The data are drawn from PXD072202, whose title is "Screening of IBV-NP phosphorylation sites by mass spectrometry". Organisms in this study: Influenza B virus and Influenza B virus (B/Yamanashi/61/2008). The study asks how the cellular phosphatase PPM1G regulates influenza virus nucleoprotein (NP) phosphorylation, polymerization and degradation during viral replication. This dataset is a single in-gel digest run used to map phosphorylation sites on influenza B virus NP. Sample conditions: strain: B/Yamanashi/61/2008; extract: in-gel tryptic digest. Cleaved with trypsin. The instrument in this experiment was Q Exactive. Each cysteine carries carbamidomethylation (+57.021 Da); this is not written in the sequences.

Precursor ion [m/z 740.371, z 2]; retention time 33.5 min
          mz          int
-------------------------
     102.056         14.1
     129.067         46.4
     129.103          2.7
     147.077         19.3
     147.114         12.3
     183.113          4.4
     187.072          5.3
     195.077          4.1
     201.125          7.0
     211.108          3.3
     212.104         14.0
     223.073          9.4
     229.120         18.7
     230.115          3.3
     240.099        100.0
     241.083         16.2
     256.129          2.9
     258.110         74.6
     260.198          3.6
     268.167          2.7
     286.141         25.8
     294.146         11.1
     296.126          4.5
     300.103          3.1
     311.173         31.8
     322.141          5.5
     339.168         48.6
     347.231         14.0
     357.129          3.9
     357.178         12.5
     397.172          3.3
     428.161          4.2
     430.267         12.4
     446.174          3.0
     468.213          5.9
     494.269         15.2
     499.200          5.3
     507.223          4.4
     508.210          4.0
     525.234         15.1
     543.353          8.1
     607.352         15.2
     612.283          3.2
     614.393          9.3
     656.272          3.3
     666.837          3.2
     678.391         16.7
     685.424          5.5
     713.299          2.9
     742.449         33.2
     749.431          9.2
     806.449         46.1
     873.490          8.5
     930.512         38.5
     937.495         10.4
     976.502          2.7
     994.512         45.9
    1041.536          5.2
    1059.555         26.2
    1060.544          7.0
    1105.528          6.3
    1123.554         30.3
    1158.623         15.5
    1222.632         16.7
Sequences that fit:
- EQVEGMGAALM[Oxidation]SIK (confidence 0.99)
Modifications: oxidation on M11; Elemental formula: C61H106N16O22S2; Calculated monoisotopic mass: 1478.7109 Da; Explained intensity: 84%; Cleavages seen: 12 of 13; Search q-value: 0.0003; Precursor neutral mass: 1478.727 Da; Residues the ladder does not order: E1-Q2
What each peak is: a1 = 102.056, int. GA = 129.067, y1-H2O = 129.103, y1 = 147.114, int. SI-H2O = 183.113, int. EG = 187.072, int. SI = 201.125, int. VE-H2O = 211.108, int. VE = 229.120, a2 = 230.115, b2-H2O = 240.099, b2-NH3 = 241.083, b2 = 258.110, y2 = 260.198, int. VEG = 286.141, b3-H2O = 339.168, y3 = 347.231, b3 = 357.178, y4-CH4SO = 430.267, b4-H2O = 468.213, y4 = 494.269, b5-H2O = 525.234, y5-CH4SO = 543.353, y5 = 607.352, y6-CH4SO = 614.393, b6-H2O = 656.272, y13-H2O 2+ = 666.837, y6 = 678.391, y7-CH4SO = 685.424, b7-H2O = 713.299, y8-CH4SO = 742.449, y7 = 749.431, y8 = 806.449, y9-CH4SO = 873.490, y10-CH4SO = 930.512, y9 = 937.495, y10-H2O = 976.502, y10 = 994.512, y11-CH4SO = 1059.555, y11 = 1123.554, y12-CH4SO = 1158.623, y12 = 1222.632